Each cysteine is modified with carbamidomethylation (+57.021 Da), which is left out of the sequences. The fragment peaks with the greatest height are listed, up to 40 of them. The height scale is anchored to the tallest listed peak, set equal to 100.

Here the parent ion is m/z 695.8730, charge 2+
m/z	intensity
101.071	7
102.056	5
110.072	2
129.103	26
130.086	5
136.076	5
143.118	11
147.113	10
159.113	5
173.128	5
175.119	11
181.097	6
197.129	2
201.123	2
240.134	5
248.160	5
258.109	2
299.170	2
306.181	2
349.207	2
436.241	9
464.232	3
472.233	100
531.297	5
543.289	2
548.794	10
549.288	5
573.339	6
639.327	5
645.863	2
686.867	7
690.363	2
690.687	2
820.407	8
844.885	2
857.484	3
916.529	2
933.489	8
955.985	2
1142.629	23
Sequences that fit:
1. LSEKLDQLDTTK	confident
Modified residues: none; Theoretical neutral mass: 1389.7351 Da; Mass error: -2.6 ppm; Backbone bonds with an ion: 9 of 11; Species: Nematostella vectensis; Stretches of unproven order: D6-L8
Annotation: {"129.103": "y1-H2O", "147.113": "y1", "933.489": "y8", "820.407": "y7", "686.867": "precursor-H2O^2+", "101.071": "immonium Q", "173.128": "a2", "639.327": "y11^2+", "531.297": "y9^2+", "130.086": "y1-NH3", "102.056": "immonium E", "248.160": "y2", "464.232": "y4", "349.207": "y3", "201.123": "b2"}

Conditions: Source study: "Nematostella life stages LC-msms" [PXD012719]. The material is from Nematostella vectensis. Protease for the digest: trypsin. The instrument in this experiment was Q Exactive; ions were fragmented by HCD.